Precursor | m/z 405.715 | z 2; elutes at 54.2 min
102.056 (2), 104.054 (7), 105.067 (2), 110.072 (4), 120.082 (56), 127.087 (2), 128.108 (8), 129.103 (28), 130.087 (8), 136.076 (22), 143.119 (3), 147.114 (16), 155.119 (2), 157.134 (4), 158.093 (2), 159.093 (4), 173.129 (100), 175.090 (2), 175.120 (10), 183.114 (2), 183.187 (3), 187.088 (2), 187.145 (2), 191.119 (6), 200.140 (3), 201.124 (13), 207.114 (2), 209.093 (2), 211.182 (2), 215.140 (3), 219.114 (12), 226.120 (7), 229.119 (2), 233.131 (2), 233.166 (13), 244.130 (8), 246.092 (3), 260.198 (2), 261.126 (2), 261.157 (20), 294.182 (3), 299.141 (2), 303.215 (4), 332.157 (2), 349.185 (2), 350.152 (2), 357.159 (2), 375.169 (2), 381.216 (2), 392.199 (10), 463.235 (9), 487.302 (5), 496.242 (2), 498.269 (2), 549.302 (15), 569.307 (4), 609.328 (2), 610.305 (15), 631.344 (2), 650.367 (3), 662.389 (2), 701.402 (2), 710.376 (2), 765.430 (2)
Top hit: SIFAMNK (99%)
Mods: none; Chemical formula: C36H59N9O10S; Explained intensity: 65%; Bonds covered: 5 of 6; Taxon: Candida albicans; Stretches of unproven order: S1-I2
Fragment assignments: immonium M = 104.05, immonium F = 120.08, y1-H2O = 129.10, y1-NH3 = 130.09, y1 = 147.11, a2 = 173.13, b2-H2O = 183.11, internal FA-CO = 191.12, b2 = 201.12, internal FA = 219.11, y2-NH3 = 244.13, internal MN = 246.09, y2 = 261.16, internal FAM = 350.15, y3-NH3 = 375.17, y3 = 392.20, y4 = 463.24, y5 = 610.31

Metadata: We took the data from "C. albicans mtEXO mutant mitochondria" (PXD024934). Sample species: Candida albicans. Sample details: material: isolated mitochondria; extract: FASP trypsin digest. The protease used was trypsin. The instrument in this experiment was LTQ Orbitrap Elite; ions were fragmented by HCD.